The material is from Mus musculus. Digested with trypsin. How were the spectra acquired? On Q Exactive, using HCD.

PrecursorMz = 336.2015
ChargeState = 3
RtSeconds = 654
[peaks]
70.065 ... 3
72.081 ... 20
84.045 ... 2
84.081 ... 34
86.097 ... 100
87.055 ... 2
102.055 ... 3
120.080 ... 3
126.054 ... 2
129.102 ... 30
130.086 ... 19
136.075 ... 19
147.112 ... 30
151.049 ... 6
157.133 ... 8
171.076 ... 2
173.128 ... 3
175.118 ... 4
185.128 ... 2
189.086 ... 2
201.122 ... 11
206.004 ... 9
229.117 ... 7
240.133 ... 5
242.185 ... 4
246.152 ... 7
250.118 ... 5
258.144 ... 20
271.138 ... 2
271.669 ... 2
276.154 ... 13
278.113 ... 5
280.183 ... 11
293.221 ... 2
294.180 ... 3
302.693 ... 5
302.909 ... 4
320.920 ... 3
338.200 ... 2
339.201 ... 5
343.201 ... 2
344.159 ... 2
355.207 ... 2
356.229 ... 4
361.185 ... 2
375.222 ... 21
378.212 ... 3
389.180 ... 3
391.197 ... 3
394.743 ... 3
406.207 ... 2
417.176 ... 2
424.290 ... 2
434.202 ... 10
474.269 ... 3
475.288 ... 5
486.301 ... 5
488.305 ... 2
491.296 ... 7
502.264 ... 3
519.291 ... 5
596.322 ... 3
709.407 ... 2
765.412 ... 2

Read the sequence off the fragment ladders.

For precursor m/z 336.2015 and charge 3+: neutral mass 1005.583 Da.

Reading from the C-terminal end, the y series starts at water plus a proton (19.018):
y1 147.112: +128.094 = K
y2 276.154: +129.042 = E
y3 375.222: +99.068 = V
y4 488.305: +113.083 = L/I
y6 765.412: +277.107 = a gap consistent with N + Y
The gap from the last y ion to the whole peptide (MH+) is 241.18, which corresponds to a gap consistent with K + L/I

b series, read from the N-terminus, beginning at a proton (1.007):
b2 242.185: +241.178 = a gap consistent with K + L/I
b3 356.229: +114.044 = N
b4 519.291: +163.062 = Y

Reading, N- to C-terminus: [gap 241.178]NYLVEK (unresolved stretches are given as masses). Any L could be I.

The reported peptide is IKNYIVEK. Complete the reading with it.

241.178 = IK (calculated 241.179)
Whole peptide: calculated 1005.586 Da, measured 1005.583.

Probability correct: 0.99
Annotated peaks:
72.081,immonium V
84.045,immonium E-H2O
84.081,immonium K-NH3
86.097,immonium L/I
87.055,immonium N
102.055,immonium E
129.102,y1-H2O
130.086,y1-NH3
136.075,immonium Y
147.112,y1
201.122,int VE-CO
229.117,int VE
242.185,b2
250.118,int NY-CO
258.144,y2-H2O
276.154,y2
278.113,int NY
339.201,b3-NH3
356.229,b3
375.222,y3
391.197,int NYI
406.207,int KNY
488.305,y4
491.296,a4
502.264,b4-NH3
519.291,b4
765.412,y6